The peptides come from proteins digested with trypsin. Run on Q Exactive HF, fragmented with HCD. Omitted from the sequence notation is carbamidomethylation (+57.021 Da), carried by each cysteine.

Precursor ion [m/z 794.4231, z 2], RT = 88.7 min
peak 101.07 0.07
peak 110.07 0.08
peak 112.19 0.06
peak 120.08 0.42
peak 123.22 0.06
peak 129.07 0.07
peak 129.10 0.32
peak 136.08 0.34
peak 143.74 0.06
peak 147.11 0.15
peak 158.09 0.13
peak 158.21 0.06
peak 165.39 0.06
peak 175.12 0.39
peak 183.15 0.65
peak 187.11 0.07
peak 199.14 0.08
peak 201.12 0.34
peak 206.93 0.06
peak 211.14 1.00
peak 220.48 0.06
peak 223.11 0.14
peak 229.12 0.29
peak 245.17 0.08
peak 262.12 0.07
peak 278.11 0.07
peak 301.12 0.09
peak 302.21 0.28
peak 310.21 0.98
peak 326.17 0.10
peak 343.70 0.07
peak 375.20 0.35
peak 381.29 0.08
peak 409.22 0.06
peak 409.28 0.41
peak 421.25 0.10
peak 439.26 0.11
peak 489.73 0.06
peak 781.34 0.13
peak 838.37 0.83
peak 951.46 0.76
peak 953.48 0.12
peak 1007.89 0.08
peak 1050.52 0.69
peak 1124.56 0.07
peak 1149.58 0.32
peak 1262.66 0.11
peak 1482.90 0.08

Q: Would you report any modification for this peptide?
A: None.

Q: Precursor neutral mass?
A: First m/z − 1.00728, then × 2: 1586.832 Da.

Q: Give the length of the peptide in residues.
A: Number of residues: 15.

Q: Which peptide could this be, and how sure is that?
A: EVPLVVIGGFSDAER
ID confidence: high
Could also be: none close

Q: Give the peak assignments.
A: 120.08 imm. F | 158.09 y1-17 | 175.12 y1 | 183.15 internal PL-28 | 199.14 internal VV | 201.12 a2 | 211.14 internal PL | 229.12 b2 | 262.12 internal GGF | 310.21 internal VPL | 326.17 b3 | 375.20 y3 | 409.28 internal VPLV | 421.25 b4-18 | 439.26 b4 | 781.34 y7 | 838.37 y8 | 951.46 y9 | 1050.52 y10 | 1149.58 y11 | 1262.66 y12

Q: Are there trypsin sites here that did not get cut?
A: No.

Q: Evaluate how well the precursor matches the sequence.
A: Error +0.8 ppm vs. calculated m/z 794.4225.

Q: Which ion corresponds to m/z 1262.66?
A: m/z 1262.66 = y12; the last 12 residues (LVVIGGFSDAER), charge 1+.